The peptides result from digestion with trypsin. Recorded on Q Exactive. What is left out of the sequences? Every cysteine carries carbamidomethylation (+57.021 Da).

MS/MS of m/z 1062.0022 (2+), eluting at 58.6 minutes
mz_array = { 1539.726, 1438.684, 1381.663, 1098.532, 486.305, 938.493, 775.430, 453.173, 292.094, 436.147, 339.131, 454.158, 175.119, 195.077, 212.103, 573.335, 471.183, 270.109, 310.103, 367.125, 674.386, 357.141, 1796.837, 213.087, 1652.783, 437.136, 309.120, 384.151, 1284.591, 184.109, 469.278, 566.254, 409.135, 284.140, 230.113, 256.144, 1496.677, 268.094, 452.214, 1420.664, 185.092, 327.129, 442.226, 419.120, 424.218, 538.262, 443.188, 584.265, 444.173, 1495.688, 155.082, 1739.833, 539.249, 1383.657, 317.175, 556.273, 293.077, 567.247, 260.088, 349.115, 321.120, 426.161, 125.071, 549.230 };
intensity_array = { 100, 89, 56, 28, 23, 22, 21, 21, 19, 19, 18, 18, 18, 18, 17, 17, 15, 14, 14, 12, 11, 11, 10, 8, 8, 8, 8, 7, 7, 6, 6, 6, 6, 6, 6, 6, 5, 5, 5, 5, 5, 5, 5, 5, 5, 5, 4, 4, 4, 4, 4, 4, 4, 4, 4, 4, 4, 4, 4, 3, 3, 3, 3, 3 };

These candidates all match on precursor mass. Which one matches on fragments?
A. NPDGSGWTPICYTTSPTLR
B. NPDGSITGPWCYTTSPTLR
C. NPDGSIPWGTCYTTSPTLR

Which one? B, NPDGSITGPWCYTTSPTLR. Matches among the b and y ions: 14 for A, 19 for B and 16 for C.

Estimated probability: 99%
Fragment ions: {"y13": 1539.726, "y12": 1438.684, "y11": 1381.663, "y9": 1098.532, "y4": 486.305, "y8": 938.493, "y7": 775.430, "b5-H2O": 453.173, "b5-NH3": 454.158, "y1": 175.119, "b2-NH3": 195.077, "b2": 212.103, "y5": 573.335, "b5": 471.183, "internal PDG": 270.109, "b3-NH3": 310.103, "b4-NH3": 367.125, "y6": 674.386, "internal PDGS": 357.141, "y16": 1796.837, "internal PD": 213.087, "y14": 1652.783, "b3-H2O": 309.120, "b4": 384.151, "y10": 1284.591, "a2": 184.109, "y4-NH3": 469.278, "b6-H2O": 566.254, "internal PW": 284.140, "internal PW-CO": 256.144, "y12-H2O": 1420.664, "internal SP": 185.092, "b3": 327.129, "a5": 443.188, "b6": 584.265, "internal PWC": 444.173, "internal GP": 155.082, "y15": 1739.833, "a6": 556.273, "b6-NH3": 567.247, "internal DGS": 260.088}